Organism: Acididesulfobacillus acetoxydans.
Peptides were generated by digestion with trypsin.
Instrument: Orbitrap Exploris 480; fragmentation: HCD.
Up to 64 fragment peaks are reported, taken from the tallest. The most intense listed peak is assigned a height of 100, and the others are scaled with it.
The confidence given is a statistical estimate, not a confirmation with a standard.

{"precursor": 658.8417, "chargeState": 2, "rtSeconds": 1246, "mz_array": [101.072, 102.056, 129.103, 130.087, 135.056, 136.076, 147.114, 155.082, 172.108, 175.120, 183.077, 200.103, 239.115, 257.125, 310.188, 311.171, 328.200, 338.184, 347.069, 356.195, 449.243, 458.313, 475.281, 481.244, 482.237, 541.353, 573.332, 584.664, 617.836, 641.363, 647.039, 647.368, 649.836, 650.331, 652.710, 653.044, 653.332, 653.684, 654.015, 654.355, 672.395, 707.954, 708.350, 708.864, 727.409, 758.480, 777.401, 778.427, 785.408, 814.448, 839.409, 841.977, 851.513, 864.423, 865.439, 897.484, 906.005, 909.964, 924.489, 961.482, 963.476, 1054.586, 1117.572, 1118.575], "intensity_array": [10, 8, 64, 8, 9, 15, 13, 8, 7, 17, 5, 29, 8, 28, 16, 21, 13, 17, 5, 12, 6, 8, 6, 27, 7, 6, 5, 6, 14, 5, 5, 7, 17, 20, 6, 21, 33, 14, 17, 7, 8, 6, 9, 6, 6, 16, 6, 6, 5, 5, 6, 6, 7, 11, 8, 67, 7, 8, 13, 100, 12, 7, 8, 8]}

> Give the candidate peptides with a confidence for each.
QAGVPSGM[Oxidation]DLLGR (confidence 0.99)

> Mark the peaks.
y1	175.12
y4	458.31
y5	573.33
y7	777.40
y8	864.42
y9	961.48
y9(2+)	481.24
y11	1117.57
b2	200.10
b3	257.13
b4	356.20
y3-NH3	328.20
y9-CH4SO	897.48
y9-CH4SO(2+)	449.24
b2-NH3	183.08
b3-H2O	239.12
b4-H2O	338.18
a1	101.07
a2	172.11
precursor-H2O(2+)	649.84
precursor-NH3(2+)	650.33
y11 M+1	1118.58

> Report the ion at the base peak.
m/z 961.482, ion y9, the last 9 residues (PSGMDLLGR), charge 1+.

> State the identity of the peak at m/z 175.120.
The ion observed at m/z 175.120 is y1. It represents the last residue (R), charge 1+.

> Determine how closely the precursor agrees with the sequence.
The calculated m/z comes out at 658.8350, for an error of +10.2 ppm.